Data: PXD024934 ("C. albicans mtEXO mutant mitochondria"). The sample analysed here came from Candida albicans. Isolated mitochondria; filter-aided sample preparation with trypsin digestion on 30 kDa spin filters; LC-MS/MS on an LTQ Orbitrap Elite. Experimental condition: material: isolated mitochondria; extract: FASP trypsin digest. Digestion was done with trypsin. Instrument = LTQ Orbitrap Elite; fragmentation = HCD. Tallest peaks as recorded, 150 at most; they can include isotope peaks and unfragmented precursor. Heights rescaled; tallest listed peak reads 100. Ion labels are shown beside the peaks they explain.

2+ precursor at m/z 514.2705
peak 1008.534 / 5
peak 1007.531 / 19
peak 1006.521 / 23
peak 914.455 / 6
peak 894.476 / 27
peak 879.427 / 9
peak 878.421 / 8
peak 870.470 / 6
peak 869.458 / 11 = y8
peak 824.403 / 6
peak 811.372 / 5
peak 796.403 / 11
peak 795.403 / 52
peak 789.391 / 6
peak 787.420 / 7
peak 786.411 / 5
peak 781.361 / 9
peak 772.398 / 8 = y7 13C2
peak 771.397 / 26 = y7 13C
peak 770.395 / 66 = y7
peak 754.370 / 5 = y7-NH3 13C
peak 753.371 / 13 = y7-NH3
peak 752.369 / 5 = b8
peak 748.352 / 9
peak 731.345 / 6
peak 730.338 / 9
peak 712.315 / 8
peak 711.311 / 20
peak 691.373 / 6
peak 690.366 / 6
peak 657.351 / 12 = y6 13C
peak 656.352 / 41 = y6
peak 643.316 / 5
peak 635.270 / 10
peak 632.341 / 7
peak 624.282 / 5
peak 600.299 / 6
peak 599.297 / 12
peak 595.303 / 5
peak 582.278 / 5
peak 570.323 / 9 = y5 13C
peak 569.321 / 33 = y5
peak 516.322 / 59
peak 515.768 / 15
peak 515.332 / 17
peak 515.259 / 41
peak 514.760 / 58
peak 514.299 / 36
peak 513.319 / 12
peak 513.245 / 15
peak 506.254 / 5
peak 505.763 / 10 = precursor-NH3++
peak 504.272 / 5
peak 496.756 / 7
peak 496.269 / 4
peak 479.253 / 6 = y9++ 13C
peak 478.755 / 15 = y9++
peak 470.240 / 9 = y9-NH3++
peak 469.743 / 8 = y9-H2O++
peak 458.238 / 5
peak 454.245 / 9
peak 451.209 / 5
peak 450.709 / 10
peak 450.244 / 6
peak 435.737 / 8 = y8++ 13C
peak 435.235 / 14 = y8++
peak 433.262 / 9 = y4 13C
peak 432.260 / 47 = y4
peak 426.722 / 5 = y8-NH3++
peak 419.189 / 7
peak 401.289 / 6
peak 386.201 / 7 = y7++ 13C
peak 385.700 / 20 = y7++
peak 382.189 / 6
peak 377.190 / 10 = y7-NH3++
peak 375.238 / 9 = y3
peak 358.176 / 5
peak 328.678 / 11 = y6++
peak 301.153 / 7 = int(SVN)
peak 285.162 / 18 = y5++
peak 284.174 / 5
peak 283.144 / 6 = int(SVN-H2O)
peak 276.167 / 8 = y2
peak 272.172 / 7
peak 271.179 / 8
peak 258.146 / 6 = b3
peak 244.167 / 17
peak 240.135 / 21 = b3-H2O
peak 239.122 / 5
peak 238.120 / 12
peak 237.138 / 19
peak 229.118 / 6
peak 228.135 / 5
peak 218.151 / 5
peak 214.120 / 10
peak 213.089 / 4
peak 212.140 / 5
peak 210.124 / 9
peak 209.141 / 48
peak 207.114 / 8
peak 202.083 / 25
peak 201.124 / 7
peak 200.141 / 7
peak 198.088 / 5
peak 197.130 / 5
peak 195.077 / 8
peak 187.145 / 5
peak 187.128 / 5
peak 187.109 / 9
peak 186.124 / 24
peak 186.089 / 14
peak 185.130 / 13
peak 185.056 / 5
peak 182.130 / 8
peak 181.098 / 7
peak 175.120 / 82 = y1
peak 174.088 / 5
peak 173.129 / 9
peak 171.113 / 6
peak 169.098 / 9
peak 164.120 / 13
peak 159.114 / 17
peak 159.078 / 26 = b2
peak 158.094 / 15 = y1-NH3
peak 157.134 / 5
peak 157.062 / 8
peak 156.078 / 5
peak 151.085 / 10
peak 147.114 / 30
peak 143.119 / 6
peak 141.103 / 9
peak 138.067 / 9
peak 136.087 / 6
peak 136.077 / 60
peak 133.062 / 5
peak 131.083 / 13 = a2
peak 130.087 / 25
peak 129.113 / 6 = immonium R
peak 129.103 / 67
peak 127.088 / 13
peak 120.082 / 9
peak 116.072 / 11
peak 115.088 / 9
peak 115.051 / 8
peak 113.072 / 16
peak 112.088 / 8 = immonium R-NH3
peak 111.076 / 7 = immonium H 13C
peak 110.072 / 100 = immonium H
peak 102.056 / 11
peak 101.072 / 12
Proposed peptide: ASVNSHGVTR
Probability: 0.99
Modifications: none
Calculated monoisotopic mass: 1026.5207 Da
Precursor mass error: +5.6 ppm
Intensity explained: 35%
Backbone bonds with an ion: 9 of 9
Source protein: Calcium channel YVC1 (YVC1, A0A8H6BWY2)
Position in protein: 324-333
Precursor neutral mass: 1026.526 Da
Specificity: one end was not made by the enzyme